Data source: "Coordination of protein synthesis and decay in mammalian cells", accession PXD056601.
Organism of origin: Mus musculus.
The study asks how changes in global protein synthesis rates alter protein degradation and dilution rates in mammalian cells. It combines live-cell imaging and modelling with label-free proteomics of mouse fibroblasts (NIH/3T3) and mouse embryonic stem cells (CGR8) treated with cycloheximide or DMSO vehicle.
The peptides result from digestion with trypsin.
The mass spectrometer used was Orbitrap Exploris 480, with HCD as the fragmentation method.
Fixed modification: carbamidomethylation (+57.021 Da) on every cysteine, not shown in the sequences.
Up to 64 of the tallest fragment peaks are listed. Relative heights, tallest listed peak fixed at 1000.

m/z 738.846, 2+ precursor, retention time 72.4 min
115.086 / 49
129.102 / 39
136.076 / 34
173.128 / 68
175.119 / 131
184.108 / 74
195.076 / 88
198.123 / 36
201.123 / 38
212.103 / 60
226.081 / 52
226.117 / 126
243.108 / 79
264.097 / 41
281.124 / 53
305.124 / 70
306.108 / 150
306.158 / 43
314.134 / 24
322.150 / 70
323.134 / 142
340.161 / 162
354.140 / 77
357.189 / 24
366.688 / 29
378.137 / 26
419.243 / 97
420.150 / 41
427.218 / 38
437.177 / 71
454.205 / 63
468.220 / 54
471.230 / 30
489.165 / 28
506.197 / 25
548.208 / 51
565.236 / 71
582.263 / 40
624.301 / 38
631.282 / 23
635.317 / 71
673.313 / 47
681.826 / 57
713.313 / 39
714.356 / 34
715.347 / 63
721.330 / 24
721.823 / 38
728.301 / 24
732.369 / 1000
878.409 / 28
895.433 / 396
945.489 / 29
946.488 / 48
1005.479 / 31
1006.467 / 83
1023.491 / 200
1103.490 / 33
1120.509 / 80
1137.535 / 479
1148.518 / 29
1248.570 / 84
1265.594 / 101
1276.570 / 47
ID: NPQNQYPSELMR (almost certain, 99%)
Modified residues: none; Calculated monoisotopic mass: 1475.6827 Da; Matched intensity: 79%; Bonds covered: 10 of 11; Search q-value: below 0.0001; Protein match: DNA replication licensing factor MCM7 (Mcm7, Q61881)
Annotation:
115.086 / 49 unassigned
129.102 / 39 unassigned
136.076 / 34 Imm-Y
173.128 / 68 unassigned
175.119 / 131 y1
184.108 / 74 a2
195.076 / 88 b2-NH3
198.123 / 36 PQ-CO internal
201.123 / 38 unassigned
212.103 / 60 b2
226.081 / 52 unassigned
226.117 / 126 PQ internal
243.108 / 79 QN internal
264.097 / 41 unassigned
281.124 / 53 unassigned
305.124 / 70 unassigned
306.108 / 150 unassigned
306.158 / 43 y2
314.134 / 24 PSE internal
322.150 / 70 b3-H2O
323.134 / 142 b3-NH3
340.161 / 162 b3
354.140 / 77 unassigned
357.189 / 24 unassigned
366.688 / 29 y6++
378.137 / 26 unassigned
419.243 / 97 y3
420.150 / 41 unassigned
427.218 / 38 PSEL internal
437.177 / 71 b4-NH3
454.205 / 63 b4
468.220 / 54 PQNQ internal
471.230 / 30 unassigned
489.165 / 28 unassigned
506.197 / 25 unassigned
548.208 / 51 unassigned
565.236 / 71 b5-NH3
582.263 / 40 b5
624.301 / 38 y10-H2O++
631.282 / 23 PQNQY internal
635.317 / 71 y5
673.313 / 47 y11-NH3++
681.826 / 57 y11++
713.313 / 39 unassigned
714.356 / 34 y6-H2O
715.347 / 63 y6-NH3
721.330 / 24 unassigned
721.823 / 38 unassigned
728.301 / 24 b6-NH3
732.369 / 1000 y6
878.409 / 28 y7-NH3
895.433 / 396 y7
945.489 / 29 unassigned
946.488 / 48 unassigned
1005.479 / 31 y8-H2O
1006.467 / 83 y8-NH3
1023.491 / 200 y8
1103.490 / 33 unassigned
1120.509 / 80 y9-NH3
1137.535 / 479 y9
1148.518 / 29 unassigned
1248.570 / 84 y10-NH3
1265.594 / 101 y10
1276.570 / 47 unassigned